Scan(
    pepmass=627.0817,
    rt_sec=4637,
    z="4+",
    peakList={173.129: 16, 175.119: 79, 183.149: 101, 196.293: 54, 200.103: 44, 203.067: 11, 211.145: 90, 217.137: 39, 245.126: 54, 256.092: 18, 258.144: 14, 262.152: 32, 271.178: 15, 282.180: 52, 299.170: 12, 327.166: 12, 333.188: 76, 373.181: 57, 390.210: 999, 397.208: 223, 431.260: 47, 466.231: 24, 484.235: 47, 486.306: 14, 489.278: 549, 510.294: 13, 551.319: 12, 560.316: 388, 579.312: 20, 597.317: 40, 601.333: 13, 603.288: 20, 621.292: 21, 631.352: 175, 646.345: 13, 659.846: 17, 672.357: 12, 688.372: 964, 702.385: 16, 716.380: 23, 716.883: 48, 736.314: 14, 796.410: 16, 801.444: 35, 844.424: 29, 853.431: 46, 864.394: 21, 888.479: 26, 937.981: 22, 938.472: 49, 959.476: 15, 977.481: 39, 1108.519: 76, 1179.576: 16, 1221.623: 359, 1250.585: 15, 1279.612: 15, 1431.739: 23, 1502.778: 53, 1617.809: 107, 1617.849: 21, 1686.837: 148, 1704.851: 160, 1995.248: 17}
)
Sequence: SKEEFDKIMLPLADSLGAAVGASR
Conf.: near certain, 99%
Formula: C109H181N29O36S
Explained intensity: 89%
Bond coverage: 19 of 23
Protein: Probable electron transfer flavoprotein subunit alpha (SMACR_01843, A0A8S9A3W1)
Position in protein: 242-265
Measured neutral mass: 2504.298 Da
Order not fixed by the main ion series: S1-F5
Ion assignments:
175.119 y_1
262.152 y_2
333.188 y_3
390.210 y_4
489.278 y_5
560.316 y_6
631.352 y_7
688.372 y_8
801.444 y_9
888.479 y_10
621.292 b_5
736.314 b_6
864.394 b_7
977.481 b_8
1108.519 b_9
1221.623 b_10
659.846 b_11^2
1431.739 b_12
716.380 b_12^2
1502.778 b_13
1617.809 b_14
1704.851 b_15
937.981 b_17^2
245.126 y_2-17
373.181 y_4-17
327.166 b_3-18
603.288 b_5-18
959.476 b_8-18
1686.837 b_15-18
844.424 b_15-17^2
183.149 internal-LP-28
200.103 internal-GAA
203.067 internal-DS
211.145 internal-LP
258.144 internal-KE
282.180 internal-PLA
299.170 internal-GAAV
397.208 internal-PLAD

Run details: Sample organism: Sordaria macrospora. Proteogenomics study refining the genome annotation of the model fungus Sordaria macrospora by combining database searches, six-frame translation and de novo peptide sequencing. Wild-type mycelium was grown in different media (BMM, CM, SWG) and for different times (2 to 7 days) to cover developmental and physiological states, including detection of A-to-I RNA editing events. The sample: strain: R19027 (wild type); genotype: wild type; genome: PRJNA391581; material: mycelium; time: 7 days; medium: BMM liquid medium; method: trypsin digestion, pH 8. The digest was prepared with trypsin.